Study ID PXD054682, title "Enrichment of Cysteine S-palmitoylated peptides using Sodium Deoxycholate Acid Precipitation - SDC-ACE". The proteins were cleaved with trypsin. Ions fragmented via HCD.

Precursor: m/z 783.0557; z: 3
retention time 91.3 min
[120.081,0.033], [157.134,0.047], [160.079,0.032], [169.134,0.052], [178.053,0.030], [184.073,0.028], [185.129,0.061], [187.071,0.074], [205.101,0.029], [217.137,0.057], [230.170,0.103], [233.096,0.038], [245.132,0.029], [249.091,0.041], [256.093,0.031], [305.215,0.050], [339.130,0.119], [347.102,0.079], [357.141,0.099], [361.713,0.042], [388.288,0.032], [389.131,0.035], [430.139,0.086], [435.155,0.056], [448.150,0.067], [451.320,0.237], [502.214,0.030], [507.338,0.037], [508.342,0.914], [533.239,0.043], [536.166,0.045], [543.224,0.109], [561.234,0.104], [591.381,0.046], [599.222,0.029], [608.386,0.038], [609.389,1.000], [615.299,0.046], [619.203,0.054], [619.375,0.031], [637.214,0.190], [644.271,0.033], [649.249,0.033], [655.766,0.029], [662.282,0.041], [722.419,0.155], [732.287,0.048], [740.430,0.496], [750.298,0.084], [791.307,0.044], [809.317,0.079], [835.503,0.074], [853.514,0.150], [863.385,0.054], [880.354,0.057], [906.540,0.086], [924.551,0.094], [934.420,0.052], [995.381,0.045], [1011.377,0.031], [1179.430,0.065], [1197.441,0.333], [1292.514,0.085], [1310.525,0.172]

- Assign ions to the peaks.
  451.32: y(1) +K[TMTpro]
508.34: y(2) +G
609.39: y(3) +T
740.43: y(4) +M
853.51: y(5) +L
924.55: y(6) +A
187.07: b(2) +AD
347.10: b(3) +C[Carbamidomethyl]
448.15: b(4) +T
561.23: b(5) +I
662.28: b(6) +T
809.32: b(7) +M[Oxidation]
880.35: b(8) +A
995.38: b(9) +D
1197.44: b(11) +SD
1310.53: b(12) +L
591.38: y(3)-H2O
722.42: y(4)-H2O
361.71: y(4)-H2O++
835.50: y(5)-H2O
906.54: y(6)-H2O
430.14: b(4)-H2O
543.22: b(5)-H2O
644.27: b(6)-H2O
791.31: b(7)-H2O
1179.43: b(11)-H2O
1292.51: b(12)-H2O
533.24: a(5)
157.13: internal LA-CO
185.13: internal LA
205.10: internal MT-CO
217.14: internal LM-CO
233.10: internal MT
245.13: internal LM
249.09: internal TM[Oxidation]
389.13: internal ADSD
435.16: internal TM[Oxidation]AD
305.22: tag ion

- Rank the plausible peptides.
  {"ADC[Carbamidomethyl]TITM[Oxidation]ADSDLLALMTGK[TMTpro]": "99%"}

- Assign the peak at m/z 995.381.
  The peak at m/z 995.381 is b(9): the first 9 residues (ADCTITMAD), charge 1+.